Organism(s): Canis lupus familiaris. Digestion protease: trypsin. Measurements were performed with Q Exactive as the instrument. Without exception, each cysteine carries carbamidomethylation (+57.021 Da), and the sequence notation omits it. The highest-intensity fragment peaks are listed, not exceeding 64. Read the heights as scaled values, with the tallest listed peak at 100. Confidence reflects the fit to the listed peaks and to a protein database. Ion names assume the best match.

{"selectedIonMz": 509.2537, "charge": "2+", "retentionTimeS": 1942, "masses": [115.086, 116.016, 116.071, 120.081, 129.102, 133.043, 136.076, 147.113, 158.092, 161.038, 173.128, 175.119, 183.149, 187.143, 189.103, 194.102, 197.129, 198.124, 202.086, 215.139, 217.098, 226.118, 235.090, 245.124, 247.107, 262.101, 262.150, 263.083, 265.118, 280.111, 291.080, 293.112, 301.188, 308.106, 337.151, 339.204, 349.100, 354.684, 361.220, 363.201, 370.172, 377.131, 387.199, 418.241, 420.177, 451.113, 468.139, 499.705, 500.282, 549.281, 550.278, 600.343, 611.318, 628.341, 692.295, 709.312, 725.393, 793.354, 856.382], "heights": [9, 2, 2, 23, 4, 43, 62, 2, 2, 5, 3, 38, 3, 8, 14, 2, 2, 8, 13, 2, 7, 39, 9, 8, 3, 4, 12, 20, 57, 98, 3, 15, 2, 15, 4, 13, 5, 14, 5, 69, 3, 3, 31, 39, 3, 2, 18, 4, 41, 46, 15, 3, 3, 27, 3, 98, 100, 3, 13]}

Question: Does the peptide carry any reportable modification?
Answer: No.

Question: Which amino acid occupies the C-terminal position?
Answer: Arginine, symbol R.

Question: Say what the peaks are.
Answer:
ion	m/z
y1	175.119
y3	387.199
y4	500.282
y5	628.341
y6	725.393
y6^2	363.201
b2	293.112
y1-NH3	158.092
y3-NH3	370.172
y5-NH3	611.318
y6-NH3^2	354.684
a2	265.118
internal PQ-CO	198.124
internal PQ	226.118
internal PQL	339.204
imm Y	136.076

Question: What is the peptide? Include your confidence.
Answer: YEPQLPDR
Match probability: 98%
Likely also present: CFCMGVSR, charge 2, m/z 508.71; its peaks: y2 262.150, b2 308.106, y3 361.220, y4 418.241, b3 468.139, y5 549.281, y6 709.312, y7 856.382